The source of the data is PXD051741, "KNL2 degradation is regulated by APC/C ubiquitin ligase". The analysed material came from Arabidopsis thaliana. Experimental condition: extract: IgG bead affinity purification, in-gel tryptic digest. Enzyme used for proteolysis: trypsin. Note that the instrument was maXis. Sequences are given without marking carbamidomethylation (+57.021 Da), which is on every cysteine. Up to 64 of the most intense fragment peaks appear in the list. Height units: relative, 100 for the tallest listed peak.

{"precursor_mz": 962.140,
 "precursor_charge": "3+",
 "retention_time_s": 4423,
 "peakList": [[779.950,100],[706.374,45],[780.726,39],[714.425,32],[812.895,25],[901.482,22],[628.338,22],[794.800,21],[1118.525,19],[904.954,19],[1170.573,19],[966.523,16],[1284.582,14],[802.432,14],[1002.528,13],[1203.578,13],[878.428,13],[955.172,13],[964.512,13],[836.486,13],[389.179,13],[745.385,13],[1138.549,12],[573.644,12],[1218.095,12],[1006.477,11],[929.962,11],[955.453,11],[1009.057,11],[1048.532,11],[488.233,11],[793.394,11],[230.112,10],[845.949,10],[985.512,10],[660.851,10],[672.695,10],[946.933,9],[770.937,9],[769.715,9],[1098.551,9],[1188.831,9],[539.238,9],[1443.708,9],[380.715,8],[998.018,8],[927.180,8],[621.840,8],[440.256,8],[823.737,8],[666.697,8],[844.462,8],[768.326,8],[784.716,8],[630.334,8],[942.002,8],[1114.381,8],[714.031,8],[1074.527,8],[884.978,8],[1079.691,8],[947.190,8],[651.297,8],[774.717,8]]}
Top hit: SSALEYINQMFPTEASLTGVEPLMQK
Est. probability: 90%
Modifications: none | Cleavages seen: 9 of 25 | Observed mass: 2883.398 Da | Residues whose order the peaks leave open: S1-E5, I7-N8, M10-F11, P12-L17, E21-K26
Assignments:
901.482: y8
628.338: y12-H2O²⁺
1284.582: b11
1002.528: y9
878.428: b8
389.179: y3-NH3
745.385: y6
1006.477: b9
488.233: b5
985.512: y9-NH3
844.462: y7
651.297: b6